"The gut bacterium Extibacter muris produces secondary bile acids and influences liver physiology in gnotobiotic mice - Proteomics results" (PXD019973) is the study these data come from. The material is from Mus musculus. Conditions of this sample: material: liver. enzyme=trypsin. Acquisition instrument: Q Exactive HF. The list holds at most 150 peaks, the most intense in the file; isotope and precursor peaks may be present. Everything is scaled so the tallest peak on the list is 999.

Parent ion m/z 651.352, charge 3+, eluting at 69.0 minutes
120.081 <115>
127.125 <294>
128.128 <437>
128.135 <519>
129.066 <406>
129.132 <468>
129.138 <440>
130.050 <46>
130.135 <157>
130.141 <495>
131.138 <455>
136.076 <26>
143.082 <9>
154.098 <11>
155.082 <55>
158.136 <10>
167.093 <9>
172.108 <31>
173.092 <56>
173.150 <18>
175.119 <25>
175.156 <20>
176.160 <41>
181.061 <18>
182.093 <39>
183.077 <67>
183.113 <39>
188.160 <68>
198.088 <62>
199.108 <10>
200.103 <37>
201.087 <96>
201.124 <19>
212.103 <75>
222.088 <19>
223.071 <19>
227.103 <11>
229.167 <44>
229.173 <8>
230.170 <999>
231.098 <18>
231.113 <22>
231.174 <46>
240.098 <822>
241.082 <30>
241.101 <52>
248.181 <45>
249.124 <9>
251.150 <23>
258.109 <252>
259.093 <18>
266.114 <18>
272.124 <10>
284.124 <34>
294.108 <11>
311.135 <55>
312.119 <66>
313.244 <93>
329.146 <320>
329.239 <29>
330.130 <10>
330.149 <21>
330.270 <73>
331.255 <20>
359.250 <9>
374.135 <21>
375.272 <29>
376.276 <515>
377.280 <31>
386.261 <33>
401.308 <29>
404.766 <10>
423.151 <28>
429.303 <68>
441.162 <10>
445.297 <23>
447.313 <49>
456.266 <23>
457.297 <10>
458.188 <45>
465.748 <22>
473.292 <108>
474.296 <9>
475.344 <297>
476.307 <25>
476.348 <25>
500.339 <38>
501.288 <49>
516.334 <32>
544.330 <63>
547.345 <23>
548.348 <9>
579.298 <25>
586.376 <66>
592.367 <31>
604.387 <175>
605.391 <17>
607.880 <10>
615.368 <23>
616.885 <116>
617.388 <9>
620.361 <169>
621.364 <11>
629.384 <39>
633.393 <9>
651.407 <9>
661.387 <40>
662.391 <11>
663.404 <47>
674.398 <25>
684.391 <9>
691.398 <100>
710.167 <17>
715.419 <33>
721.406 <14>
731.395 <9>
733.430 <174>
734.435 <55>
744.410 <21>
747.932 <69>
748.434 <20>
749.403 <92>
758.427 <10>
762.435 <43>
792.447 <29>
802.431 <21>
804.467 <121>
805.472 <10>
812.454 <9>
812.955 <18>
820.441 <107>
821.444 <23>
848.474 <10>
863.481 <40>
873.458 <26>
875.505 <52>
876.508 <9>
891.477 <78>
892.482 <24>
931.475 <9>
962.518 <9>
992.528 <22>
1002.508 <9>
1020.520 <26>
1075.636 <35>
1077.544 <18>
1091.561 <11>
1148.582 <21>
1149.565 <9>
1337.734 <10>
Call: [Acetyl]-SQAEFDK[TMT6plex]AAEEVK[TMT6plex]
Confidence in the match: confident, 99%
Mods: acetylation on the N-terminus, a TMT 6/10/11-plex tag on K7 and a TMT 6/10/11-plex tag on K13 | Formula: C80[13C]8H140N18[15N]2O29 | Matched intensity: 78% | Bond coverage: 11 of 12 | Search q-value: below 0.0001 | Source protein: Acyl-CoA-binding protein (Dbi, P31786)
Peaks accounted for:
120.081	imm. F
127.125	reporter
128.128	reporter
128.135	reporter
129.132	reporter
129.138	reporter
130.135	reporter
130.141	reporter
131.138	reporter
143.082	int. AA
172.108	int. QA-CO
173.092	int. AE-CO
183.077	int. AE-H2O
200.103	int. QA
201.087	int. AE
230.170	tag ion
231.098	int. EE-CO
231.174	tag ion iso1
240.098	b2-H2O
241.082	b2-NH3
241.101	b2-H2O iso1
258.109	b2
259.093	int. EE
272.124	int. AAE
311.135	b3-H2O
312.119	b3-NH3
329.146	b3
330.130	int. AEE
330.149	b3 iso1
359.250	y1-NH3
376.276	y1
377.280	y1 iso1
401.308	int. K[TMT6plex]A-CO
429.303	int. K[TMT6plex]A
441.162	b4-NH3
445.297	int. DK[TMT6plex]-CO
458.188	b4
473.292	int. DK[TMT6plex]
474.296	int. DK[TMT6plex] iso1
475.344	y2
476.348	y2 iso1
500.339	int. K[TMT6plex]AA
544.330	int. DK[TMT6plex]A
586.376	y3-H2O
604.387	y3
605.391	y3 iso1
607.880	y7-H2O^2
615.368	int. DK[TMT6plex]AA
616.885	y7^2
617.388	y7^2 iso1
620.361	int. FDK[TMT6plex]
621.364	int. FDK[TMT6plex] iso1
629.384	int. K[TMT6plex]AAE
674.398	y8^2
691.398	int. FDK[TMT6plex]A
715.419	y4-H2O
733.430	y4
734.435	y4 iso1
747.932	y9^2
748.434	y9^2 iso1
749.403	int. EFDK[TMT6plex]
804.467	y5
805.472	y5 iso1
812.454	y10^2
875.505	y6
876.508	y6 iso1
1077.544	b7
1148.582	b8